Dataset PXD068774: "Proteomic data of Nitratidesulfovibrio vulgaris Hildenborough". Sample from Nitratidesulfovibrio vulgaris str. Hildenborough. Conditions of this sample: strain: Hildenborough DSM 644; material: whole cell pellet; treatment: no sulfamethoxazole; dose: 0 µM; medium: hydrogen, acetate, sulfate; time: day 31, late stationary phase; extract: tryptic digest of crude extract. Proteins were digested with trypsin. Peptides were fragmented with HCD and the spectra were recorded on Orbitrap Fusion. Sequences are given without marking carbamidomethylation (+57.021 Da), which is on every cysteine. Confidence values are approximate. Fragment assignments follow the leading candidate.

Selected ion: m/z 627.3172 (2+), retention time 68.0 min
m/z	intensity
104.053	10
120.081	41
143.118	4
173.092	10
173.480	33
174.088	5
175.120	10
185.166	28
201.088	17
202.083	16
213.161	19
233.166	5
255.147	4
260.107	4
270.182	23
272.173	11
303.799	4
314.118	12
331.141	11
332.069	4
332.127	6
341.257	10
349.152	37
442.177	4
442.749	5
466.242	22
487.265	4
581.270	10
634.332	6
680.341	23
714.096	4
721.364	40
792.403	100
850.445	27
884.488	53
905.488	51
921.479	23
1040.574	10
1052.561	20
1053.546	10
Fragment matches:
- imm. F, 120.081
- a2, 174.088
- y1, 175.120
- b2, 202.083
- y2-NH3, 255.147
- y2, 272.173
- b3-H2O, 331.141
- b3-NH3, 332.127
- b3, 349.152
- y4, 487.265
- y5, 634.332
- y6, 721.364
- y7, 792.403
- y8, 905.488
- y9, 1052.561
Best candidate: NSFIASFTNPR (near certain)
Mods: none; Molecular formula: C56H84N16O17; Monoisotopic mass: 1252.6200 Da; Precursor mass error: -0.2 ppm; Explained intensity: 49%; Bond coverage: 8 of 10; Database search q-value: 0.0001; Source protein: Outer membrane protein assembly factor BamA (bamA, Q729H8); Position in protein: 505-515; Species: Nitratidesulfovibrio vulgaris; Observed mass: 1252.620 Da
Likely co-fragmented peptide: EAMAGLVDFGSR/2 at m/z 626.80, with b2 201.088, y4 466.242, y5 581.270, y6 680.341, y8 850.445, y9 921.479